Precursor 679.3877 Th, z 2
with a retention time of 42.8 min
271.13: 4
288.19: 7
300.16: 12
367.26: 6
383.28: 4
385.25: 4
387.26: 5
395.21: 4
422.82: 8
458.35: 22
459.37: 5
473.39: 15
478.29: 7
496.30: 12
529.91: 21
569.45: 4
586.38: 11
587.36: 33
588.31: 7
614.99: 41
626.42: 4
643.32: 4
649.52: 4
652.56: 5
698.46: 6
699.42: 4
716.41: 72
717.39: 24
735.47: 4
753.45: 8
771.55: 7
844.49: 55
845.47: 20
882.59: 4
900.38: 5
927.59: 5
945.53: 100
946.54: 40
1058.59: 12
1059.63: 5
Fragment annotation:
| m/z | ion |
|---|---|
| 288.19 | y2+ |
| 387.26 | y3+ |
| 458.35 | y4+ |
| 587.36 | y5+ |
| 716.41 | y6+ |
| 844.49 | y7+ |
| 422.82 | y7++ |
| 945.53 | y8+ |
| 473.39 | y8++ |
| 1058.59 | y9+ |
| 529.91 | y9++ |
| 586.38 | y10++ |
| 614.99 | y11++ |
| 300.16 | b3+ |
| 771.55 | b7+ |
| 900.38 | b8+ |
| 271.13 | y2-NH3+ |
| 698.46 | y6-H2O+ |
| 927.59 | y8-H2O+ |
| 395.21 | b4-H2O+ |
| 496.30 | b5-H2O+ |
| 753.45 | b7-H2O+ |
| 882.59 | b8-H2O+ |
| 385.25 | a4+ |
| 459.37 | y4+ M+1 |
| 588.31 | y5+ M+1 |
| 717.39 | y6+ M+1 |
| 845.47 | y7+ M+1 |
| 946.54 | y8+ M+1 |
| 1059.63 | y9+ M+1 |
Shortlist:
1. EGLITKEEAVLR | 0.99
Theoretical neutral mass: 1356.7613 Da | Error: -0.3 ppm | Matched intensity: 93% | Cleavages seen: 10 of 11 | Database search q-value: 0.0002 | Protein: pyruvate, phosphate dikinase (TCDM_00696, V5BBD4) | Taxon: Trypanosoma cruzi | Neutral mass: 1356.761 Da | Stretches of unproven order: L11-R12

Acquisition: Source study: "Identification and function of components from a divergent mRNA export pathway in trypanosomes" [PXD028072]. Sample species: Trypanosoma cruzi Dm28c. Experimental condition: strain: Dm28c; genotype: wild type. The peptides come from proteins digested with trypsin. Mass spectrometer: LTQ Orbitrap XL ETD. Fragment masses are of low resolution, good to about 0.5 m/z.